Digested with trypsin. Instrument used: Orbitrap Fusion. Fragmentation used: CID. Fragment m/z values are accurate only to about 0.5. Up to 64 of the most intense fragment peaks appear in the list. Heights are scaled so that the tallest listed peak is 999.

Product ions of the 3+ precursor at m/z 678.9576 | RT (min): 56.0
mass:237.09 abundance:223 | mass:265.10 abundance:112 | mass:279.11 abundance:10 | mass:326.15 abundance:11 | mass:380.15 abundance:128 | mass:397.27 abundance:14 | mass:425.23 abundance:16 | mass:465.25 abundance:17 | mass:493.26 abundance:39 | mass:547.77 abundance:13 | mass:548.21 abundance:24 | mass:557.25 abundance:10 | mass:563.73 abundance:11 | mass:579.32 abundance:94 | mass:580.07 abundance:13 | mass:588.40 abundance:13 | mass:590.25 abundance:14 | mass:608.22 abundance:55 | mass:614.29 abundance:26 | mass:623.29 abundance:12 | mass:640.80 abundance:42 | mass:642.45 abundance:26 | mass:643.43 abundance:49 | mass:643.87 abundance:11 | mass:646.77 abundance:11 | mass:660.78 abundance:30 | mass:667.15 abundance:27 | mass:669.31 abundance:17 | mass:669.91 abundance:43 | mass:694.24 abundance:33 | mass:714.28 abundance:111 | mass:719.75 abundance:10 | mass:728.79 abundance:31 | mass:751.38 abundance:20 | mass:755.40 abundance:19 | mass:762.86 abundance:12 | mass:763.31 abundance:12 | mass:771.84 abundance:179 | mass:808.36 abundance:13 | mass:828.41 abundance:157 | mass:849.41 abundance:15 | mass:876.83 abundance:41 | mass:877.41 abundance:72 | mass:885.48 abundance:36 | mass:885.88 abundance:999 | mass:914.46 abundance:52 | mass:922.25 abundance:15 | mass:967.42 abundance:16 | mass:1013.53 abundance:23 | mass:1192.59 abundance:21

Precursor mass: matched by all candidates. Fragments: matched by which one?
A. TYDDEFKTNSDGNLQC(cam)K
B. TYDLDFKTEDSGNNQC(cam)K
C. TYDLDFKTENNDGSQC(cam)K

C, that is, TYDLDFKTENNDGSQC(cam)K.

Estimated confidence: 0.99
Peak labels:
* 237.09 = a_2
* 265.10 = b_2
* 380.15 = b_3
* 493.26 = b_4
* 548.21 = b_9-H2O 2+
* 579.32 = y_5
* 608.22 = b_5
* 614.29 = b_10 2+
* 640.80 = y_11 2+
* 694.24 = y_6
* 714.28 = y_12 2+
* 728.79 = b_12 2+
* 771.84 = y_13 2+
* 828.41 = y_14 2+
* 876.83 = y_15-H2O 2+
* 885.88 = y_15 2+